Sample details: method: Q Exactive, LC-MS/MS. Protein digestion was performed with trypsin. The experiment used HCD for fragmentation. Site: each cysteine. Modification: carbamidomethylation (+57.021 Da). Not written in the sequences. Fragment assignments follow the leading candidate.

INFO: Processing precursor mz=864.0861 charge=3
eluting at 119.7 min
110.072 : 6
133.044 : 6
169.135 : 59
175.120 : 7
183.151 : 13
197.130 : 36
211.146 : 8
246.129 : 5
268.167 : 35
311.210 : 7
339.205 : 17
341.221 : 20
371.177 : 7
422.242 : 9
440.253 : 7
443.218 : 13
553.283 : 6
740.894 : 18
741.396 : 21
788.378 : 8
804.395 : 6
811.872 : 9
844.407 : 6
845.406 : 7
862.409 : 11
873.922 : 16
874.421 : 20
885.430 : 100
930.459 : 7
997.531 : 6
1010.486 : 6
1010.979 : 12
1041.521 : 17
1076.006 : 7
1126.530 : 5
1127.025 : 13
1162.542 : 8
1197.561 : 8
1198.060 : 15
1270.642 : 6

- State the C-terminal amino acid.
  R, arginine.

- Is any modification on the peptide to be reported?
  Negative.

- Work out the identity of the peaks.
    175.120 y1+ +R
  788.378 y7+
  885.430 y8+ +P
  443.218 y8++
  1041.521 y10+ +GV
  845.406 y16++
  873.922 y17++ +G
  930.459 y18++ +I
  1010.486 y19++ +C
  1076.006 y20++ +M
  1126.530 y21++ +T
  1197.561 y23++ +AA
  197.130 b2+ +PV
  268.167 b3+ +A
  339.205 b4+ +A
  440.253 b5+ +T
  844.407 b8+ +MCI
  422.242 b5-H2O+
  553.283 b6-H2O+
  169.135 a2+
  311.210 a4+
  110.072 immonium H
  133.044 immonium C(cam)
  874.421 y17++ isotope
  1010.979 y19++ isotope
  1127.025 y21++ isotope
  1198.060 y23++ isotope

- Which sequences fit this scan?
  PVAATMCIGPEGDLHGVPPGECAVR [0.99]

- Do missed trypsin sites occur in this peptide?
  No missed cleavages.

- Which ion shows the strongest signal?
  Assignment for m/z 885.430: y8+, i.e. the last 8 residues (PPGECAVR), charge 1+.

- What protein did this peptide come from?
  Betaine--homocysteine S-methyltransferase 1 (BHMT, Q93088), residues 180 to 204.

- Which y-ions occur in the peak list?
  y1, y7, y8, y10, y16, y17, y18, y19, y20, y21 and y23.